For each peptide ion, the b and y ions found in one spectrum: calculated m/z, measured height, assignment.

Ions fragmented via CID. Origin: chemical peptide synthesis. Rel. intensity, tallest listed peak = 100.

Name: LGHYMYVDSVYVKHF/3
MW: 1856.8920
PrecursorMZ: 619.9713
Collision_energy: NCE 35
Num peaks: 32
303.145 29 y(2)
308.172 14 b(3)
347.190 26 y(5)++
396.724 11 y(6)++
431.240 14 y(3)
432.707 6 b(7)++
440.240 46 y(7)++
471.235 9 b(4)
490.221 11 b(8)++
497.753 11 y(8)++
530.309 26 y(4)
533.737 20 b(9)++
547.287 9 y(9)++
583.271 9 b(10)++
602.276 20 b(5)
628.819 9 y(10)++
664.803 3 b(11)++
693.372 100 y(5)
694.339 86 y(11)++
714.337 3 b(12)++
765.339 29 b(6)
775.871 91 y(12)++
792.440 11 y(6)
844.401 17 y(13)++
846.914 40 b(14)++
864.407 17 b(7)
872.911 11 y(14)++
879.472 20 y(7)
979.434 20 b(8)
994.499 14 y(8)
1066.466 17 b(9)
1165.535 9 b(10)

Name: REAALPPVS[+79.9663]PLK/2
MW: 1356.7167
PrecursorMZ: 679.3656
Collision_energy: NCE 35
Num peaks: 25
260.197 2 y(2)
286.151 3 b(2)
319.685 2 b(6)++
357.188 19 b(3)
360.688 1 y(6)++
409.215 3 y(7)++
428.225 7 b(4)
465.757 1 y(8)++
501.244 14 b(9)++
524.248 8 y(4)
536.794 2 y(10)++
541.309 100 b(5)
549.771 3 b(10)++
601.315 4 y(11)++
606.313 4 b(11)++
623.316 4 y(5)
638.362 14 b(6)
720.369 11 y(6)
735.415 2 b(7)
817.422 57 y(7)
834.483 13 b(8)
930.506 4 y(8)
1001.482 2 b(9)
1072.580 2 y(10)
1211.618 6 b(11)

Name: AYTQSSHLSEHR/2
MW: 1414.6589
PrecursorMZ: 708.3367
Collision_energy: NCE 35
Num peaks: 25
235.108 5 b(2)
312.178 43 y(2)
336.155 6 b(3)
389.701 3 y(6)++
441.220 14 y(3)
464.214 3 b(4)
476.733 8 y(8)++
528.253 70 y(4)
540.763 11 y(9)++
551.246 3 b(5)
591.286 100 y(10)++
621.281 3 b(11)++
638.278 5 b(6)
641.337 52 y(5)
672.818 22 y(11)++
775.337 21 b(7)
778.395 51 y(6)
865.427 51 y(7)
888.421 41 b(8)
952.460 67 y(8)
975.453 11 b(9)
1080.518 16 y(9)
1104.496 54 b(10)
1181.566 16 y(10)
1241.555 27 b(11)

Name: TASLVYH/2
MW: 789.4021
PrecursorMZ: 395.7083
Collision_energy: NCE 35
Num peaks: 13
156.077 10 y(1)
173.092 35 b(2)
260.124 4 b(3)
309.666 5 y(5)++
319.140 6 y(2)
345.184 3 y(6)++
373.208 5 b(4)
418.208 10 y(3)
472.277 3 b(5)
531.293 8 y(4)
618.325 100 y(5)
635.340 2 b(6)
689.362 2 y(6)

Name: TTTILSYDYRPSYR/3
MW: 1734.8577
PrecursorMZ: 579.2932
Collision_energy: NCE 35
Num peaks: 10
203.103 7 b(2)
417.234 4 b(4)
421.219 17 y(6)++
522.267 4 y(4)
530.318 4 b(5)
560.265 13 y(8)++
603.781 28 y(9)++
660.323 48 y(10)++
716.865 20 y(11)++
767.388 100 y(12)++

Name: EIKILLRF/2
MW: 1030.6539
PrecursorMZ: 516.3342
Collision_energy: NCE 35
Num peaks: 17
166.086 37 y(1)
243.134 7 b(2)
299.202 4 b(5)++
322.187 14 y(2)
355.744 5 b(6)++
371.229 11 b(3)
395.271 58 y(6)++
433.795 77 b(7)++
435.271 30 y(3)
451.813 100 y(7)++
484.313 16 b(4)
548.355 68 y(4)
597.397 7 b(5)
661.440 58 y(5)
710.481 5 b(6)
789.535 16 y(6)
866.582 25 b(7)

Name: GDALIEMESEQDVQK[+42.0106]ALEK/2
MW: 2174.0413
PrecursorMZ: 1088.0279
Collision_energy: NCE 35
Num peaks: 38
357.177 7 b(4)
389.239 25 y(3)
460.277 36 y(4)
470.261 14 b(5)
599.304 19 b(6)
615.322 3 y(10)++
630.382 52 y(5)
730.344 20 b(7)
758.441 73 y(6)
788.880 2 y(13)++
853.401 4 y(14)++
857.509 35 y(7)
858.393 24 b(15)++
859.387 46 b(8)
893.912 9 b(16)++
909.943 7 y(15)++
946.419 17 b(9)
950.454 7 b(17)++
966.485 3 y(16)++
972.536 72 y(8)
1002.004 5 y(17)++
1014.975 3 b(18)++
1059.517 3 y(18)++
1075.461 20 b(10)
1100.595 48 y(9)
1203.520 26 b(11)
1229.637 42 y(10)
1316.669 100 y(11)
1318.547 28 b(12)
1417.615 50 b(13)
1445.712 49 y(12)
1545.674 28 b(14)
1576.752 34 y(13)
1705.795 37 y(14)
1715.779 29 b(15)
1786.816 26 b(16)
1818.879 4 y(15)
1899.900 18 b(17)

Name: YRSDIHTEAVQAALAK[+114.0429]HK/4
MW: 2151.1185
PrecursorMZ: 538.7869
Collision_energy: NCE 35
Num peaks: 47
261.161 1 y(6)+++
284.172 5 y(2)
284.840 1 y(7)+++
299.177 5 y(4)++
320.172 1 b(2)
327.526 1 y(8)+++
334.826 1 b(8)+++
355.719 10 y(5)++
360.549 1 y(9)+++
386.690 12 b(6)++
391.238 7 y(6)++
407.204 2 b(3)
426.756 6 y(7)++
434.214 8 b(11)+++
437.214 7 b(7)++
457.893 7 b(12)+++
460.925 3 y(12)+++
481.572 8 b(13)+++
490.785 6 y(8)++
501.736 10 b(8)++
506.611 25 y(13)+++
519.267 3 b(14)+++
522.231 100 b(4)
526.310 27 y(3)
544.306 4 y(14)+++
575.838 8 y(10)++
582.648 3 y(15)+++
586.788 17 b(10)++
597.347 38 y(4)
611.659 3 y(16)+++
623.659 3 b(16)+++
635.315 14 b(5)
640.359 11 y(11)++
650.818 22 b(11)++
663.692 9 y(17)+++
669.345 12 b(17)+++
686.336 33 b(12)++
690.883 38 y(12)++
710.431 31 y(5)
721.855 36 b(13)++
759.413 2 y(13)++
772.374 3 b(6)
778.397 6 b(14)++
781.468 9 y(6)
813.915 4 b(15)++
852.505 7 y(7)
980.564 2 y(8)

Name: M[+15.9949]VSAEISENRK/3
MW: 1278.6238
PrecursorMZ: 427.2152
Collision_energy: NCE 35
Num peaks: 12
209.132 2 y(3)++
247.111 5 b(2)
317.169 12 y(5)++
373.711 21 y(6)++
417.257 2 y(3)
438.233 4 y(7)++
473.751 8 y(8)++
517.267 100 y(9)++
534.223 2 b(5)
546.299 2 y(4)
567.266 14 b(10)++
633.331 3 y(5)

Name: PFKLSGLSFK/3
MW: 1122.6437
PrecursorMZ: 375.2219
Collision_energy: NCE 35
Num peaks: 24
147.113 12 y(1)
191.110 2 y(3)++
243.657 4 b(4)++
245.128 10 b(2)
247.652 4 y(4)++
276.163 12 y(5)++
287.173 8 b(5)++
294.181 4 y(2)
315.684 4 b(6)++
319.679 6 y(6)++
381.213 27 y(3)
415.742 6 b(8)++
440.269 29 y(8)++
486.307 6 b(4)
489.276 12 b(9)++
494.297 10 y(4)
513.803 100 y(9)++
551.319 20 y(5)
573.340 4 b(5)
630.361 2 b(6)
638.351 10 y(6)
743.445 4 b(7)
751.435 18 y(7)
830.477 4 b(8)

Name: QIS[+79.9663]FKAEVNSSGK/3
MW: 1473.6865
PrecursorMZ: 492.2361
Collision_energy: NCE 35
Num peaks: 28
147.113 3 y(1)
189.603 2 y(4)++
204.134 10 y(2)
242.150 9 b(2)
246.624 20 y(5)++
291.166 29 y(3)
296.158 28 y(6)++
342.659 9 b(5)++
360.680 23 y(7)++
378.198 70 y(4)
396.198 30 y(8)++
409.148 9 b(3)
442.699 44 b(7)++
460.246 100 y(9)++
492.241 11 y(5)
533.780 94 y(10)++
549.255 4 b(9)++
556.217 7 b(4)
591.310 84 y(6)
592.771 29 b(10)++
617.279 71 y(11)++
636.287 11 b(11)++
664.798 10 b(12)++
673.821 6 y(12)++
684.312 6 b(5)
720.352 30 y(7)
755.349 4 b(6)
791.389 39 y(8)

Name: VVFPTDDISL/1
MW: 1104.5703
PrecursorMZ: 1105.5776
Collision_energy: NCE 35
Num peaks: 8
443.265 2 b(4)
544.313 2 b(5)
659.340 5 b(6)
760.372 90 y(7)
774.367 9 b(7)
887.451 73 b(8)
907.441 100 y(8)
974.483 23 b(9)